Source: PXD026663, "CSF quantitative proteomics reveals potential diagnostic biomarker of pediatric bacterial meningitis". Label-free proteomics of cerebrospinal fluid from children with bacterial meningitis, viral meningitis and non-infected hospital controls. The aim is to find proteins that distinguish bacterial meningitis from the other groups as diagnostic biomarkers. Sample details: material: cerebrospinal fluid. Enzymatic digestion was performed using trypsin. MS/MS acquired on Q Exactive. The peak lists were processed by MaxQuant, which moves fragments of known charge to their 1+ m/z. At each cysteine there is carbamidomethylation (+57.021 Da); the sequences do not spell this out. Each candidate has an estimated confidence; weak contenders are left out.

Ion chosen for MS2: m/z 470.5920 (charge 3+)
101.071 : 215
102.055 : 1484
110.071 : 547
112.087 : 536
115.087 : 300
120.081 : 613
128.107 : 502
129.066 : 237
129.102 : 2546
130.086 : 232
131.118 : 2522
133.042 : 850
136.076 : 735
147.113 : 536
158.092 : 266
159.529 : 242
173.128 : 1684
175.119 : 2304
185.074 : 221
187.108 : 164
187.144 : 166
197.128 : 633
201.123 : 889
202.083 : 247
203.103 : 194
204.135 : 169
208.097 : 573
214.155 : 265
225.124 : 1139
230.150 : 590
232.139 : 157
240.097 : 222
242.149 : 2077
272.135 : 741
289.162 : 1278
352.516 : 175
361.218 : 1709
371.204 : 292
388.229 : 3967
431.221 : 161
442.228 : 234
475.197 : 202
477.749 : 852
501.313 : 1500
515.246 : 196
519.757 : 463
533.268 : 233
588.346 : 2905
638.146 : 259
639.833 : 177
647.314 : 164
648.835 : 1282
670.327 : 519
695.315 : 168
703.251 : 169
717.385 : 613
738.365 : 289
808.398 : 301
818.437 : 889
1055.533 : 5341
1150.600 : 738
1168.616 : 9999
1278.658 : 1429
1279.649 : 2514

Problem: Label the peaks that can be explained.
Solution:
* 1168.616 = y11
* 1055.533 = y10
* 1279.649 = y12-17
* 175.119 = y1
* 242.149 = b2
* 361.218 = y3
* 1278.658 = y12-18
* 648.835 = y12^2
* 225.124 = b2-17
* 477.749 = y9^2
* 1150.600 = y11-18
* 110.071 = imm H
* 112.087 = imm R-17
* 670.327 = y6
* 519.757 = y10-17^2
* 158.092 = y1-17
* 214.155 = a2
* 129.066 = AG internal
* 442.228 = y8^2
* 533.268 = y5
* 101.071 = imm Q
* 639.833 = y12-18^2
* 352.516 = y10^3
* 187.108 = SV internal

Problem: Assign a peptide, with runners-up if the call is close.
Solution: LQITAGRHGDSVR [99%]